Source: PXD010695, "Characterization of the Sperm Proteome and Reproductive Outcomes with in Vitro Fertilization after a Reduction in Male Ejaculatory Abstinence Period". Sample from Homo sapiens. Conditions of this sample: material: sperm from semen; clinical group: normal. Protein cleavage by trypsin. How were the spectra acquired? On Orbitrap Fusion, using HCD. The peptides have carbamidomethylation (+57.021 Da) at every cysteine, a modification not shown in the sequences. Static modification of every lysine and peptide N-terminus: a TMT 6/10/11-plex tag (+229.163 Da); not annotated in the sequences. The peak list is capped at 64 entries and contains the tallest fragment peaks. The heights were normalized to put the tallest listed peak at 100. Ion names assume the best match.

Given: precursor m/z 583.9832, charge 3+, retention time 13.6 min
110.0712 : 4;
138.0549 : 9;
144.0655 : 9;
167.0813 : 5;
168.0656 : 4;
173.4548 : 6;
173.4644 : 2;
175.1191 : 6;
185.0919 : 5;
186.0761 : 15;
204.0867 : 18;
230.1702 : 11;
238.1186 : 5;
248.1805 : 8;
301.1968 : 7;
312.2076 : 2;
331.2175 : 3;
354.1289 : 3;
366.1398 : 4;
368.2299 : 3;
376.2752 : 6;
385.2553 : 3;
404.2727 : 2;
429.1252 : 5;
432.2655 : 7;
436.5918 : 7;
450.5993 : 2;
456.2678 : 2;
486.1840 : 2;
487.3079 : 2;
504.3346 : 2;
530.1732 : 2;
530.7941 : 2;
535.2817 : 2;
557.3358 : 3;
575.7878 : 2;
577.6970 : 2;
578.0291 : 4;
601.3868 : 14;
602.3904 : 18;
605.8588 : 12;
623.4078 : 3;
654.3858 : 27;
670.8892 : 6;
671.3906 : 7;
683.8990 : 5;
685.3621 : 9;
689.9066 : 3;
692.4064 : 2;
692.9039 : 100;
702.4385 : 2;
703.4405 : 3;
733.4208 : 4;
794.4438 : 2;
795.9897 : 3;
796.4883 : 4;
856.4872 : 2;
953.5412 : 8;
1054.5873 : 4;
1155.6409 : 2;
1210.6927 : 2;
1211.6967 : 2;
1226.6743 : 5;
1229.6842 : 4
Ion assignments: y1 +R 175.1191; y3 +PI 385.2553; y5 +AT 557.3358; y8 +PTT 856.4872; y9 +P 953.5412; y10 +T 1054.5873; b1 +T 331.2175; b2 +T 432.2655; b10 1210.6927; y3-NH3 368.2299; a2 404.2727; HexNAc fragment 138.0549; HexNAc fragment 144.0655; HexNAc-2H2O 168.0656; HexNAc-H2O 186.0761; HexNAc 204.0867; HexHexNAc 366.1398; Y0²⁺ 692.9039; Y1²⁺ 794.4438; cleaved tag 230.1702; b10 M+1 1211.6967
What it could be:
1) TTPPTTATPIR with O-linked sugar of composition HexNAc1Hex1 (+365.132 Da); the site is not settled (good)